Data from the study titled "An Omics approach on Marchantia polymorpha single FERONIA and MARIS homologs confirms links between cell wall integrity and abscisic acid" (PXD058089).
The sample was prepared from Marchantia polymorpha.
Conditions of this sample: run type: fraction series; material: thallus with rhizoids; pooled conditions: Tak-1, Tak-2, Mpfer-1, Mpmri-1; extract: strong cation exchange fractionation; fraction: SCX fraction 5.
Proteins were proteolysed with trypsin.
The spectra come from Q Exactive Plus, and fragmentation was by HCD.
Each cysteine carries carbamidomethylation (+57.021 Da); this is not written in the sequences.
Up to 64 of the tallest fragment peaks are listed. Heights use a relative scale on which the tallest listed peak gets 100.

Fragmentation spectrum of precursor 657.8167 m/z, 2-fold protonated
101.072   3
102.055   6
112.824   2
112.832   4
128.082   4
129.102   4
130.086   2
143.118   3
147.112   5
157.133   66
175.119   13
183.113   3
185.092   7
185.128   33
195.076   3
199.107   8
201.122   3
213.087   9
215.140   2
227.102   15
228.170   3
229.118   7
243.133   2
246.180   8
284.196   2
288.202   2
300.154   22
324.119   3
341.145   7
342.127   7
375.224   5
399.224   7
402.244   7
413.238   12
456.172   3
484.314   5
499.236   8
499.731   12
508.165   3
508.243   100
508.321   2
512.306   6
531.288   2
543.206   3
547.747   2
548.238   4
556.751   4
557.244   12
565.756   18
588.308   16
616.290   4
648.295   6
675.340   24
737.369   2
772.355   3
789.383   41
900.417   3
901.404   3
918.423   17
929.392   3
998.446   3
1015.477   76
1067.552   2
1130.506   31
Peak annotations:
y1 +R	175.119
y2 +I	288.202
y3 +N	402.244
y4 +E	531.288
y5 +G	588.308
y6 +S	675.340
y7 +N	789.383
y8 +E	918.423
y9 +P	1015.477
y9 2+	508.243
y10 +D	1130.506
y10 2+	565.756
b2 +AI	185.128
b3 +D	300.154
y7-NH3	772.355
y8-H2O	900.417
y8-NH3	901.404
y9-NH3	998.446
y9-H2O 2+	499.236
y9-NH3 2+	499.731
y10-H2O 2+	556.751
y10-NH3 2+	557.244
a2	157.133
int(DP-CO)	185.092
int(PE-CO)	199.107
int(ID-CO)	201.122
int(DP)	213.087
int(PE)	227.102
int(ID)	229.118
int(DPE-H2O)	324.119
int(PEN)	341.145
int(DPE)	342.127
int(DPEN)	456.172
imm(E)	102.055
Possible sequences: {"AIDPENSGENIR": "99%"}
Formula: C53H87N17O22
Calculated monoisotopic mass: 1313.6212 Da
Mass error: -1.8 ppm
Share of listed intensity explained: 83%
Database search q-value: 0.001
Specificity: one end was not made by the enzyme